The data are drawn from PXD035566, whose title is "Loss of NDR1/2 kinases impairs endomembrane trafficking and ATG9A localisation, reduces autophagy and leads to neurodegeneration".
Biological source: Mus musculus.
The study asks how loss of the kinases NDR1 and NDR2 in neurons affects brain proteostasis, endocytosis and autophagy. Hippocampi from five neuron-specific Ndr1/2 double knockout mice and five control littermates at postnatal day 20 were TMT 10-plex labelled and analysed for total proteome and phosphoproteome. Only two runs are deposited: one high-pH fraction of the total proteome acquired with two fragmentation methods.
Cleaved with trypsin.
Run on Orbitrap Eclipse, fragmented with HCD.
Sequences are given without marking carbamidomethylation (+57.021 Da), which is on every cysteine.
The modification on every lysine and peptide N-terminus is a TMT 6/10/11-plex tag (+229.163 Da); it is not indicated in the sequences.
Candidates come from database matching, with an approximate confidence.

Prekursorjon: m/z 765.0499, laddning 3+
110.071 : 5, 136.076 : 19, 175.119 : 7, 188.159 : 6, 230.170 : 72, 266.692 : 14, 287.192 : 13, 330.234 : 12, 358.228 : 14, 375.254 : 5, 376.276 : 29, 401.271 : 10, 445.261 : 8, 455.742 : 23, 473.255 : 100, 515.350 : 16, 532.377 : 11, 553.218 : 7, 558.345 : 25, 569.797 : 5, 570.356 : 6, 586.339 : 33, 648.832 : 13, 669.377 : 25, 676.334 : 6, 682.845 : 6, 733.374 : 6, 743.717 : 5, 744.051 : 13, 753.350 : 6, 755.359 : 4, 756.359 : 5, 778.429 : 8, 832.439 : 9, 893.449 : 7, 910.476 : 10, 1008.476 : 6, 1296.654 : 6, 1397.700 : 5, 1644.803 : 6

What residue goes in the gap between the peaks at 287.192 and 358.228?
The residue matching the gap of 71.036 is alanine (A), residue mass 71.037.

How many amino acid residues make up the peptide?
A total of 15 residues.

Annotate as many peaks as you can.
{"376.28": "y1 +K", "532.38": "y2 +R", "266.69": "y2(2+)", "910.48": "y4 +CW(diox)", "455.74": "y4(2+)", "569.80": "y6(2+) +LD", "1296.65": "y8 +GT", "648.83": "y8(2+)", "1397.70": "y9 +T", "287.19": "b1 +G", "358.23": "b2 +A", "473.26": "b3 +D", "586.34": "b4 +I", "733.37": "b5 +M(ox)", "515.35": "y2-NH3", "893.45": "y4-NH3", "1008.48": "y5-NH3", "669.38": "b5-CH4SO", "832.44": "b6-CH4SO", "330.23": "a2", "445.26": "a3", "558.35": "a4", "743.72": "precursor-CH4SO(3+)", "136.08": "imm(Y)", "230.17": "tag ion", "744.05": "precursor-CH4SO(3+) isotope"}

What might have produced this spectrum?
GADIM(ox)YTGTLDCW(diox)RK
Match confidence: high
Alternative assignments: none

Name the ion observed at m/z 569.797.
m/z 569.797, ion y6(2+), the last 6 residues (LDCWRK), charge 2+.